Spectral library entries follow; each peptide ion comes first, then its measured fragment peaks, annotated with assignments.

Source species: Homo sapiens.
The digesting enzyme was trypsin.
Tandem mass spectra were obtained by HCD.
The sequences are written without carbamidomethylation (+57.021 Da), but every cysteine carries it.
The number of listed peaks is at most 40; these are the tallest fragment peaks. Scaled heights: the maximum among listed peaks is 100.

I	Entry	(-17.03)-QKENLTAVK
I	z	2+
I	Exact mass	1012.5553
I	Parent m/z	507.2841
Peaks
129.102 ... 100 = y1-H2O, 130.086 ... 43 = y1-NH3, 147.112 ... 74 = y1, 222.123 ... 22 = b2-H2O, 223.107 ... 7 = b2-NH3, 240.114 ... 4
240.134 ... 65 = b2, 246.180 ... 32 = y2, 317.217 ... 39 = y3, 323.170 ... 5, 351.163 ... 30 = b3-H2O, 369.175 ... 24 = b3
418.264 ... 64 = y4, 440.214 ... 4, 451.767 ... 4 = y8++, 457.250 ... 6, 466.193 ... 8 = b4-NH3, 483.218 ... 23 = b4
490.253 ... 4, 498.277 ... 16 = p-H2O++, 498.772 ... 27 = p-NH3++, 531.351 ... 37 = y5, 551.283 ... 5, 568.308 ... 15 = a5
579.277 ... 5 = b5-NH3, 596.304 ... 19 = b5, 645.390 ... 52 = y6, 679.347 ... 8, 680.339 ... 5, 707.422 ... 5
740.398 ... 6, 750.380 ... 21 = b7-H2O, 751.372 ... 21, 756.424 ... 7 = y7-H2O, 768.387 ... 20 = b7, 774.432 ... 75 = y7
849.448 ... 7 = b8-H2O, 850.432 ... 16 = b8-NH3, 867.454 ... 9 = b8, 978.616 ... 5
Match confidence: 99%

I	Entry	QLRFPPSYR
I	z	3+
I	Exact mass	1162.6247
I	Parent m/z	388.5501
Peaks
120.081 ... 26 = imm F, 129.103 ... 6, 136.076 ... 6 = imm Y, 147.077 ... 7, 147.113 ... 6, 158.093 ... 5 = y1-NH3
175.072 ... 5, 175.120 ... 20 = y1, 190.624 ... 8 = b3-H2O++, 250.161 ... 12, 260.198 ... 6, 264.159 ... 7 = b4-H2O++
298.688 ... 5, 310.164 ... 9 = y5++, 312.685 ... 7 = b5-H2O++, 338.186 ... 7 = y2, 373.282 ... 5, 381.225 ... 33 = b3-NH3
382.546 ... 49 = p-H2O+++, 398.253 ... 15 = b3, 425.215 ... 32 = y3, 461.749 ... 6 = y7++, 468.295 ... 5, 487.371 ... 7
500.300 ... 27, 504.259 ... 15 = y4-H2O, 505.247 ... 10 = y4-NH3, 506.281 ... 5, 510.284 ... 5, 517.326 ... 12 = a4
518.286 ... 9 = y8++, 522.269 ... 100 = y4, 528.295 ... 57 = b4-NH3, 532.293 ... 5, 545.321 ... 26 = b4, 573.808 ... 17
600.454 ... 12, 619.321 ... 13 = y5, 687.486 ... 5, 755.458 ... 13
Match confidence: 99%

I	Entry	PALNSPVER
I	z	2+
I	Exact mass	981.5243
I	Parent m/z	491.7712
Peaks
110.061 ... 6, 110.073 ... 17, 120.082 ... 9, 129.103 ... 29, 130.087 ... 6, 136.077 ... 18
141.103 ... 64 = a2, 145.098 ... 26, 147.114 ... 9, 155.083 ... 9, 169.098 ... 81 = b2, 173.094 ... 6
175.120 ... 23 = y1, 239.114 ... 6, 244.167 ... 5, 282.182 ... 18 = b3, 287.658 ... 23, 343.515 ... 5
379.197 ... 5 = b4-NH3, 412.749 ... 6, 418.705 ... 23, 421.001 ... 5, 454.206 ... 6, 475.277 ... 20
483.259 ... 20 = b5, 500.285 ... 34 = y4, 516.245 ... 7, 573.258 ... 8, 573.588 ... 9, 587.320 ... 43 = y5
596.940 ... 9, 597.763 ... 42, 599.325 ... 6, 654.301 ... 33, 657.075 ... 5, 701.360 ... 87 = y6
757.640 ... 5, 814.448 ... 100 = y7, 868.456 ... 7 = y8-NH3, 885.484 ... 75 = y8
Match confidence: 99%

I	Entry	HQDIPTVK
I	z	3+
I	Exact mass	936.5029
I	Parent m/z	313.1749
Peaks
110.072 ... 17 = imm H, 129.102 ... 9 = y1-H2O, 130.086 ... 7 = y1-NH3, 147.113 ... 15 = y1, 155.093 ... 5, 171.113 ... 4 = int(PT-CO)
173.129 ... 7 = int(TV-CO), 181.097 ... 11 = int(PT-H2O), 183.113 ... 3 = int(TV-H2O), 196.966 ... 7, 199.108 ... 7 = int(PT), 201.123 ... 2 = int(TV)
213.993 ... 4, 214.977 ... 3, 222.645 ... 13 = y4++, 233.624 ... 14, 244.092 ... 2 = int(QD), 246.181 ... 11 = y2
248.114 ... 4 = b2-H2O, 249.098 ... 5 = b2-NH3, 256.003 ... 23, 265.999 ... 21, 266.125 ... 17 = b2, 274.014 ... 4
280.165 ... 6 = int(PTV-H2O), 282.978 ... 2, 284.009 ... 100, 298.176 ... 3 = int(PTV), 302.125 ... 2, 345.131 ... 4
346.114 ... 9, 347.229 ... 12 = y3, 357.213 ... 15, 363.141 ... 17 = b3-H2O, 381.152 ... 46 = b3, 398.179 ... 23
426.272 ... 8 = y4-H2O, 444.282 ... 22 = y4, 466.242 ... 3 = a4, 494.236 ... 7 = b4
Match confidence: 99%